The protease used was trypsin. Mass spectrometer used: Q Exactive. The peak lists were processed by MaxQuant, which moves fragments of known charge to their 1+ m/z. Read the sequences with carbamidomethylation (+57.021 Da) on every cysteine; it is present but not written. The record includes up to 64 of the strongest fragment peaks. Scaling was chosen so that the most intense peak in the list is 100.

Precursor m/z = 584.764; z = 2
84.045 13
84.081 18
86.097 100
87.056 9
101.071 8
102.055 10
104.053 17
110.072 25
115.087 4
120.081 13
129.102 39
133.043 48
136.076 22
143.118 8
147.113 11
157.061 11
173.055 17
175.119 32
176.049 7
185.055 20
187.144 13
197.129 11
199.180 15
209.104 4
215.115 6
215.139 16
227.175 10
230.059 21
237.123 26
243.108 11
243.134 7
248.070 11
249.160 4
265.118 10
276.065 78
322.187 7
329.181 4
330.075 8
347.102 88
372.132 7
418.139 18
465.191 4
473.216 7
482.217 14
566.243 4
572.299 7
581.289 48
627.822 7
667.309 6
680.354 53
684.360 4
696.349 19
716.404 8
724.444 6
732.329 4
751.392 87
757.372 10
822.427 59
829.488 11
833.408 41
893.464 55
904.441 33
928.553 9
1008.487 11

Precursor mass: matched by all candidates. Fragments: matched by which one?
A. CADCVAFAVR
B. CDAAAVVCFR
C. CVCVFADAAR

Result: B, CDAAAVVCFR. The matched b and y ions number 4 for A, 12 for B and 2 for C.

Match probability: 99%
Peak identities: 120.081 = imm F | 133.043 = a1 | 175.119 = y1 | 248.070 = a2 | 276.065 = b2 | 322.187 = y2 | 347.102 = b3 | 418.139 = b4 | 465.191 = y3-NH3 | 482.217 = y3 | 581.289 = y4 | 680.354 = y5 | 751.392 = y6 | 822.427 = y7 | 893.464 = y8 | 1008.487 = y9